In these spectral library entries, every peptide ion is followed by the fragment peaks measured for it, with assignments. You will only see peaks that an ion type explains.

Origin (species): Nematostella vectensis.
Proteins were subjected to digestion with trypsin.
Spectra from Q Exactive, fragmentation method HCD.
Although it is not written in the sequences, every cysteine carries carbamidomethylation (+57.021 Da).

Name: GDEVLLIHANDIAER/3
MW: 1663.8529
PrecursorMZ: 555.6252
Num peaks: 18
145.061 176 a2
173.056 587 b2
175.119 344 y1
185.165 376 int. VL-CO
199.180 179 int. LL-CO
213.159 256 int. VL
227.176 167 int. LL
251.150 141 int. IH
302.098 366 b3
463.228 999 y8 2+
488.283 172 y4
519.770 307 y9 2+
576.314 219 y10 2+
632.854 392 y11 2+
682.386 138 y12 2+
717.354 232 y6
788.388 508 y7
925.448 375 y8
Confidence in the match: 0.99

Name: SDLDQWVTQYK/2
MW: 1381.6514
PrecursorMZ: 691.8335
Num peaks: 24
101.071 214 Imm-Q
129.102 452 y1-H2O
130.086 187 y1-NH3
136.076 310 Imm-Y
147.113 280 y1
175.072 257 a2
201.123 156 int. VT
203.066 592 b2
229.117 269 int. DL
230.114 176 int. TQ
244.094 259 int. DQ
310.176 646 y2
316.149 284 b3
420.222 144 y3-H2O
421.208 188 y3-NH3
431.176 328 b4
438.230 266 y3
539.283 999 y4
638.352 574 y5
806.409 158 y6-H2O
824.428 656 y6
935.464 244 y7-NH3
952.487 237 y7
1067.512 430 y8
Confidence in the match: 0.99